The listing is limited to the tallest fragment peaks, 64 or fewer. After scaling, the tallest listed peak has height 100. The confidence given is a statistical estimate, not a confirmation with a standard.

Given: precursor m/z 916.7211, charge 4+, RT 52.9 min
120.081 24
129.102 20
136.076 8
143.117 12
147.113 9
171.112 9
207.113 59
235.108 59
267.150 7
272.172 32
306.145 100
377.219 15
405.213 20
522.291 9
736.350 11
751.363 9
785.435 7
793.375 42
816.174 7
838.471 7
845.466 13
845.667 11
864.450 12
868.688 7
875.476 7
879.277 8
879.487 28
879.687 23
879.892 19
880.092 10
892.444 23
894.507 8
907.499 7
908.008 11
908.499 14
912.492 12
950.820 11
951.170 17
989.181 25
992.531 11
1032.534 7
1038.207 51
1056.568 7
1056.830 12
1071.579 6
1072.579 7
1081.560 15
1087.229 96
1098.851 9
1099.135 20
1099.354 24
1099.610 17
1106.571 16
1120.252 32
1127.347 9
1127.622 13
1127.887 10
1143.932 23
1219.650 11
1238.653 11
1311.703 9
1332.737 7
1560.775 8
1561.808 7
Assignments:
120.081	F immonium
129.102	y1-18
143.117	internal AV-28
147.113	y1
171.112	internal AV
207.113	a2
235.108	b2
306.145	b3
377.219	a4
405.213	b4
522.291	y4
751.363	y6
864.450	y7
879.487	y15-18^2
912.492	y24^3
950.820	y25^3
989.181	y26^3
992.531	y8
1038.207	y27^3
1087.229	y28^3
1106.571	y9
1120.252	y29^3
1143.932	y30^3
1219.650	y10
1311.703	y23^2
1332.737	y11
Interpretation: SFAVFFDDIFGEGKRGDMQALLLNKINDEFVK
Chance of being right: 0.99
Modifications: none
Chemical formula: C168H255N41O49S
Precursor error: +3.0 ppm
Matched intensity: 59%
Backbone bonds with an ion: 16 of 31
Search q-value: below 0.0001
Protein: Hyalurononglucosaminidase (Amuc_0052, B2ULA9)
Stretches of unproven order: S1-F2, F10-L21, N27-D28, E29-V31

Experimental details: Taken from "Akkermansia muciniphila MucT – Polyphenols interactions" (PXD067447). The sample was obtained from Akkermansia muciniphila ATCC BAA-835. Conditions of this sample: strain: MucT (ATCC BAA-835); material: cells; medium: basal medium; treatment: vehicle control; time: 21 h. Digestion of the proteins employed trypsin. Instrument and fragmentation method: Orbitrap Exploris 480, HCD.